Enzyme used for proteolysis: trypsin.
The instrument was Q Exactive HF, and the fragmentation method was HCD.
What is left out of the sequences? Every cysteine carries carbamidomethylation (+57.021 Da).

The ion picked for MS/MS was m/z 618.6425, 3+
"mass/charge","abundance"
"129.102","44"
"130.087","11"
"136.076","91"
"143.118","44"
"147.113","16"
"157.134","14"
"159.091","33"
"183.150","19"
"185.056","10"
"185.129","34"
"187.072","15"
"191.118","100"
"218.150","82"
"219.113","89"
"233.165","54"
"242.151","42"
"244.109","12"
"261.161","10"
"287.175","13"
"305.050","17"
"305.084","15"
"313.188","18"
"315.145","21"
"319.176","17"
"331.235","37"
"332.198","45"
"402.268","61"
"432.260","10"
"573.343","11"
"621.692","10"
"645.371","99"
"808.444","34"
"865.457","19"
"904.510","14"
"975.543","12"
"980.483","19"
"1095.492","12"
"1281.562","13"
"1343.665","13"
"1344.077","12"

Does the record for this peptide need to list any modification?
Yes. Present: deamidation on N10.

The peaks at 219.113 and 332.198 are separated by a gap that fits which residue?
The difference is 113.085, which corresponds to leucine or isoleucine (L/I), residue mass 113.084.

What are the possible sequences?
AFIAGIADDN[Deamidated]GYGWAIAK
Probability correct: 98%

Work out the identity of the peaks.
147.113 = y1 | 218.150 = y2 | 331.235 = y3 | 402.268 = y4 | 645.371 = y6 | 808.444 = y7 | 865.457 = y8 | 980.483 = y9 | 1281.562 = y12 | 219.113 = b2 | 332.198 = b3 | 573.343 = b6 | 129.102 = y1-H2O | 130.087 = y1-NH3 | 191.118 = a2 | 157.134 = int. IA-CO | 185.129 = int. IA | 187.072 = int. AD | 233.165 = int. FI-CO | 242.151 = int. IAG | 244.109 = int. GW | 261.161 = int. FI | 313.188 = int. AGIA | 315.145 = int. GWA | 136.076 = Imm-Y | 159.091 = Imm-W

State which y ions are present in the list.
y1, y2, y3, y4, y6, y7, y8, y9 and y12.

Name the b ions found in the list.
b2, b3 and b6.

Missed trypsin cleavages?
Missed cleavages: none.

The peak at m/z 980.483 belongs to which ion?
It is y9 at m/z 980.483: the last 9 residues (NGYGWAIAK), charge 1+.